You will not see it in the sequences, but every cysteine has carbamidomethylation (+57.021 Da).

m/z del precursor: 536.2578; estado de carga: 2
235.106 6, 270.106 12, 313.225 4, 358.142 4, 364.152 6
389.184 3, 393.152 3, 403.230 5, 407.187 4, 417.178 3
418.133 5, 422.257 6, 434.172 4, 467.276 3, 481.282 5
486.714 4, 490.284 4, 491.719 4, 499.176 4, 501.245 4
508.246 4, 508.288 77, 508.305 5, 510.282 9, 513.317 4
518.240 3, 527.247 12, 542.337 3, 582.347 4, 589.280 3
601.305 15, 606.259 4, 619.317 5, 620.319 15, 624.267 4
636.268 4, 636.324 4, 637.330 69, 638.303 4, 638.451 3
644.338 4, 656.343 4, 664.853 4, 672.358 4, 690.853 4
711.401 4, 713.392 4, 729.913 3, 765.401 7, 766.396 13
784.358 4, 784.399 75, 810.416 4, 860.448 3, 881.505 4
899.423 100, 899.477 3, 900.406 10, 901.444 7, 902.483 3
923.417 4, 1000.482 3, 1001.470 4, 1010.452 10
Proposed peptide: ATDFESFVR 99%
Mods: none
Calculated mass: 1070.5033 Da
Share of listed intensity explained: 59%
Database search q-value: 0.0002
Protein match: TetR-family transcriptional regulator (CCNA_00811, A0A0H3C7V1)
Location: 95-103
Protein's organism: Caulobacter vibrioides
Measured neutral mass: 1070.501 Da
Residues the ladder does not order: S6-R9
Fragment matches:
235.106 6 [internal-SF], 270.106 12 [b3-H2O], 313.225 4 [?], 358.142 4 [?], 364.152 6 [internal-TDF]
389.184 3 [?], 393.152 3 [?], 403.230 5 [?], 407.187 4 [?], 417.178 3 [b4-H2O]
418.133 5 [?], 422.257 6 [?], 434.172 4 [?], 467.276 3 [?], 481.282 5 [?]
486.714 4 [?], 490.284 4 [?], 491.719 4 [?], 499.176 4 [?], 501.245 4 [?]
508.246 4 [?], 508.288 77 [y4], 508.305 5 [?], 510.282 9 [?], 513.317 4 [?]
518.240 3 [?], 527.247 12 [?], 542.337 3 [?], 582.347 4 [?], 589.280 3 [?]
601.305 15 [?], 606.259 4 [?], 619.317 5 [y5-H2O], 620.319 15 [?], 624.267 4 [?]
636.268 4 [?], 636.324 4 [?], 637.330 69 [y5], 638.303 4 [?], 638.451 3 [?]
644.338 4 [?], 656.343 4 [?], 664.853 4 [?], 672.358 4 [?], 690.853 4 [?]
711.401 4 [?], 713.392 4 [?], 729.913 3 [?], 765.401 7 [?], 766.396 13 [y6-H2O]
784.358 4 [?], 784.399 75 [y6], 810.416 4 [?], 860.448 3 [?], 881.505 4 [?]
899.423 100 [y7], 899.477 3 [?], 900.406 10 [?], 901.444 7 [?], 902.483 3 [?]
923.417 4 [?], 1000.482 3 [y8], 1001.470 4 [?], 1010.452 10 [?]

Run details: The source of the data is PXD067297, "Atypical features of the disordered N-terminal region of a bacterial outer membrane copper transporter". The sample was taken from Caulobacter vibrioides NA1000. Digested with trypsin. Run on timsTOF Pro.